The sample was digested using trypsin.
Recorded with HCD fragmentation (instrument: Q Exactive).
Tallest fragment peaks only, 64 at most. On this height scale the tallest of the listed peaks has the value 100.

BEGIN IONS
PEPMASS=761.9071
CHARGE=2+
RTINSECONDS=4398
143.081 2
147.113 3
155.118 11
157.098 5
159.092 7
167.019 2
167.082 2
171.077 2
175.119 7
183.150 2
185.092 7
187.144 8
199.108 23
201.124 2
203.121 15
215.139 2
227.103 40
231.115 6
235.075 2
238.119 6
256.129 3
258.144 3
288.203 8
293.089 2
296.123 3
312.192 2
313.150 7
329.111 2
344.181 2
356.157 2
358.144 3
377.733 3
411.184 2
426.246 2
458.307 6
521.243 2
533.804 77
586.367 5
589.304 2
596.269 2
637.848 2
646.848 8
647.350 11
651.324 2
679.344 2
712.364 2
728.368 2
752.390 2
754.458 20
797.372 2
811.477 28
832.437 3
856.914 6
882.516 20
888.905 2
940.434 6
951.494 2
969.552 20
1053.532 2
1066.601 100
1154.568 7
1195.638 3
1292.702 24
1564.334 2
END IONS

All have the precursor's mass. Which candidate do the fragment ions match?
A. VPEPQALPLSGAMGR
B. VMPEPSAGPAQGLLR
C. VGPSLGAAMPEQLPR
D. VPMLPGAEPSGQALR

B, VMPEPSAGPAQGLLR. Matched b and y ion counts: 2 for A, 16 for B, 3 for C and 4 for D.

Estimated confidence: 0.99
Fragment assignments: 157.098 -> int(PS-CO), 167.082 -> int(PS-H2O), 175.119 -> y1+, 185.092 -> int(PS), 199.108 -> int(PE-CO), 203.121 -> a2+, 227.103 -> int(PE), 231.115 -> b2+, 238.119 -> int(PSA-H2O), 256.129 -> int(PSA), 288.203 -> y2+, 313.150 -> int(PSAG), 358.144 -> int(MPE), 377.733 -> y7++, 458.307 -> y4+, 533.804 -> y11++, 586.367 -> y5+, 637.848 -> y13-H2O++, 646.848 -> y13++, 647.350 -> y13++ 13C, 712.364 -> y14++, 754.458 -> y7+, 811.477 -> y8+, 882.516 -> y9+, 969.552 -> y10+, 1066.601 -> y11+, 1195.638 -> y12+, 1292.702 -> y13+